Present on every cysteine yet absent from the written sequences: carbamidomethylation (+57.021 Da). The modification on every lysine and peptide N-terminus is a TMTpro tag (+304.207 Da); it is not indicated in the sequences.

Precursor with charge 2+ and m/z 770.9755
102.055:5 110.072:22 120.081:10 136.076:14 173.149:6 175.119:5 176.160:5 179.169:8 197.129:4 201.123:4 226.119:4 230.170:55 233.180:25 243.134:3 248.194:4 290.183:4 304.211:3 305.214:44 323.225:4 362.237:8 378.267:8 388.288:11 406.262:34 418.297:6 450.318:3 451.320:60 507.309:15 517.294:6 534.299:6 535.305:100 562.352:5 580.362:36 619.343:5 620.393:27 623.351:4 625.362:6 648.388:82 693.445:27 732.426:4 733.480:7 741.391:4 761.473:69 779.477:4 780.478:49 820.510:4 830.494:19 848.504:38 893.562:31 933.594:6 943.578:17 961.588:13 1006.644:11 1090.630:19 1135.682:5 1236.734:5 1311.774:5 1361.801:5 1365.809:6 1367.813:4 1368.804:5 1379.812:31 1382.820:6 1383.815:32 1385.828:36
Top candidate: TEILSLEK (99%)
Modified residues: only the fixed ones; Molecular formula: C57[13C]14H123N11[15N]4O21; Intensity explained: 67%; Cleavages seen: 7 of 7; Source protein: NIF3-like protein 1 (NIF3L1, Q9GZT8); Organism: Homo sapiens; Observed mass: 1539.936 Da; Order not shown by the fragments: none
Annotation: 102.055 (imm E), 201.123 (int(LS)), 243.134 (int(EI)), 305.214 (whole tag), 378.267 (a1), 406.262 (b1), 451.320 (y1), 507.309 (a2), 517.294 (b2-H2O), 535.305 (b2), 562.352 (y2-H2O), 580.362 (y2), 620.393 (a3), 648.388 (b3), 693.445 (y3), 733.480 (a4), 761.473 (b4), 780.478 (y4), 820.510 (a5), 830.494 (b5-H2O), 848.504 (b5), 893.562 (y5), 933.594 (a6), 943.578 (b6-H2O), 961.588 (b6), 1006.644 (y6), 1090.630 (b7), 1135.682 (y7)

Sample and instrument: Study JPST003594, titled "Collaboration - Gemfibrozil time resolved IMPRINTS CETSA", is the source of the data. The sample under study is from Homo sapiens. Experimental condition: strain: PC3; fraction: 12. Digestion enzyme: trypsin. Mass spectrometer: Q Exactive. Fragmentation method: HCD.